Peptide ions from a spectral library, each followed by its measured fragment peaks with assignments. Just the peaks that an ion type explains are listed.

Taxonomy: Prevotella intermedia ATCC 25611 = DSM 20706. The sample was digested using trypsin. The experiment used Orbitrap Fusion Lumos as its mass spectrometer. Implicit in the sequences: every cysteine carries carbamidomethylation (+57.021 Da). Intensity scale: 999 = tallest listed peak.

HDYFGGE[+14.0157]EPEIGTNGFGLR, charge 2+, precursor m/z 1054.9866
110.071 542 imm. H
120.080 109 imm. F
136.076 224 imm. Y
175.119 151 y(1)
225.098 90 a(2)
235.083 76 b(2)-H2O
253.093 997 b(2)
398.146 384 b(3)-H2O
416.157 324 b(3)
535.230 71 a(4)
549.315 557 y(5)
563.228 98 b(4)
620.247 87 b(5)
677.269 90 b(6)
802.315 96 b(7)-H2O
820.322 209 b(7)
821.425 345 y(8)
934.511 255 y(9)
949.362 337 b(8)
1045.983 119 prec-H2O++
1143.583 89 y(11)-NH3
1160.606 999 y(11)
1289.650 177 y(12)
1489.724 147 y(14)
1546.745 528 y(15)
1693.809 293 y(16)
1856.876 303 y(17)
1971.896 136 y(18)
How sure: 90%

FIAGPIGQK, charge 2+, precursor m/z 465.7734
84.080 29 imm. K-NH3
86.096 440 imm. L/I
120.080 795 imm. F
129.102 81 y(1)-H2O
130.086 18 y(1)-NH3
147.113 54 y(1)
155.081 17 int(GP)
157.133 20 int(IA-CO)
183.149 58 int(PI-CO)
185.128 12 int(IA)
186.087 18 int(GQ)
211.144 13 int(PI)
226.118 40 int(AGP)
233.165 999 a(2)
257.161 23 y(2)-H2O
258.145 30 y(2)-NH3
261.160 173 b(2)
268.165 18 int(GPI)
271.668 16 y(5)++
275.171 38 y(2)
315.166 29 y(3)-NH3
332.193 233 b(3)
339.203 30 int(IAGP)
396.224 52 int(PIGQ)
445.276 17 y(4)
542.329 128 y(5)
581.339 10 b(6)-H2O
599.351 202 b(6)
653.364 27 y(7)-NH3
670.388 799 y(7)
783.472 44 y(8)
How sure: 99%